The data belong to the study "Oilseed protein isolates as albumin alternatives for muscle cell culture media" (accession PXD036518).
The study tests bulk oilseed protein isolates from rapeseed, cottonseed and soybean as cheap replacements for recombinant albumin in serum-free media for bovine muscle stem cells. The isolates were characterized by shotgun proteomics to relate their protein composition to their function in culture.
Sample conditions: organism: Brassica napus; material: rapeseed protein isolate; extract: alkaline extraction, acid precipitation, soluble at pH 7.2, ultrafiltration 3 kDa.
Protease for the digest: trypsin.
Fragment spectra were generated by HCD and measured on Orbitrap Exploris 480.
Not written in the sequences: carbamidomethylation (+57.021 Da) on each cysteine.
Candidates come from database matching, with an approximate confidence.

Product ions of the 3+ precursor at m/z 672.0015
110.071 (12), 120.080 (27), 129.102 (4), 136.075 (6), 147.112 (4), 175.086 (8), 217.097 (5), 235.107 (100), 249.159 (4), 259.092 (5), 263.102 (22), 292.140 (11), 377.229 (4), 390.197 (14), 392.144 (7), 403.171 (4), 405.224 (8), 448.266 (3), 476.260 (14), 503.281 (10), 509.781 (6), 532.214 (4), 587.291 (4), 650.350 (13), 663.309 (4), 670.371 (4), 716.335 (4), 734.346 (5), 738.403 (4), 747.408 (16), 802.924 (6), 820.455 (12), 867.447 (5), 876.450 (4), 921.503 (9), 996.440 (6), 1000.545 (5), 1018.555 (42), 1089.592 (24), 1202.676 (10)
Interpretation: DFEEPGHLAPTGLFLGGEK (prob. 99%)
Modifications: none | Matched intensity: 88% | Backbone bonds with an ion: 13 of 18 | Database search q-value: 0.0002
Peak assignments: 235.11: a(2); 1018.56: y(10); 120.08: immonium F; 1089.59: y(11); 263.10: b(2); 747.41: y(15)++; 476.26: internal-PGHLA; 390.20: y(4); 650.35: y(6); 110.07: immonium H; 820.46: y(8); 292.14: internal-PGH; 1202.68: y(12); 503.28: y(5); 921.50: y(9); 405.22: internal-PGHL; 392.14: b(3); 802.92: y(16)-H2O++; 996.44: b(9); 509.78: y(10)++; 1000.55: y(10)-H2O; 867.45: y(17)-H2O++; 259.09: internal-EE; 147.11: y(1); 670.37: y(13)++; 738.40: y(15)-H2O++; 129.10: y(1)-H2O; 876.45: y(17)++